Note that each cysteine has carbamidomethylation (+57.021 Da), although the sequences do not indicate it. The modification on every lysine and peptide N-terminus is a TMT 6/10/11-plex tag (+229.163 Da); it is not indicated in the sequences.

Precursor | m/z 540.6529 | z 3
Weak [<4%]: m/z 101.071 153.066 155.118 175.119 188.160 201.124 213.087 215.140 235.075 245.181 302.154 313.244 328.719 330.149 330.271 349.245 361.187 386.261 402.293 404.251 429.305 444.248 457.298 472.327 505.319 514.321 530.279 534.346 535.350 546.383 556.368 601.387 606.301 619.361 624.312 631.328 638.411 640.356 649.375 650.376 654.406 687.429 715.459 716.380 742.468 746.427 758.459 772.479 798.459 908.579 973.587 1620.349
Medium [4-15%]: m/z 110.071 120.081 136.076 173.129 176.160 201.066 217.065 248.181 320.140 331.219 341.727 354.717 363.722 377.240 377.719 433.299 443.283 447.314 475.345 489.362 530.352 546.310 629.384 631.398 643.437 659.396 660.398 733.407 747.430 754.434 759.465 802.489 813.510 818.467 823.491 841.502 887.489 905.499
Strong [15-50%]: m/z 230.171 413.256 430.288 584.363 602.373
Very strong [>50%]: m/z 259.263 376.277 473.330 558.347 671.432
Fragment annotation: 376.277 -> y1, 473.330 -> y2, 602.373 -> y3, 715.459 -> y4, 802.489 -> y5, 331.219 -> b1, 430.288 -> b2, 558.347 -> b3, 671.432 -> b4, 818.467 -> b5, 905.499 -> b6, 584.363 -> y3-H2O, 654.406 -> b4-NH3, 841.502 -> b6-CH4SO, 887.489 -> b6-H2O, 402.293 -> a2, 530.352 -> a3, 643.437 -> a4, 173.129 -> int. SI-CO, 201.124 -> int. SI, 217.065 -> int. M(+15.99)S-H2O, 235.075 -> int. M(+15.99)S, 101.071 -> imm. Q, 230.171 -> whole tag
Best hit: TVQIM(+15.99)SIEPK
P(correct): 99%
Modifications: oxidation on M5
Elemental formula: C66[13C]8H128N14[15N]2O21S
Mass error: -0.1 ppm
Backbone bonds with an ion: 9 of 9
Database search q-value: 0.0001
Protein: Penicillin-binding protein 3 (pbpC, P42971)
Protein positions: 149-158
Species: Bacillus subtilis
Order taken from the database: none
Probably mixed in: TASGIVLPDSAK [z=3] - 447.314 -> y2, 534.346 -> y3, 546.310 -> b4, 649.375 -> y4, 659.396 -> b5, 746.427 -> y5, 758.459 -> b6

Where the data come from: Taxon: Bacillus subtilis PY79. Sample details: strain: PY79; material: mature spores; extract: high pH reversed-phase peptide fraction; fraction: 4. Enzyme: trypsin. The mass spectrometer was Orbitrap Fusion.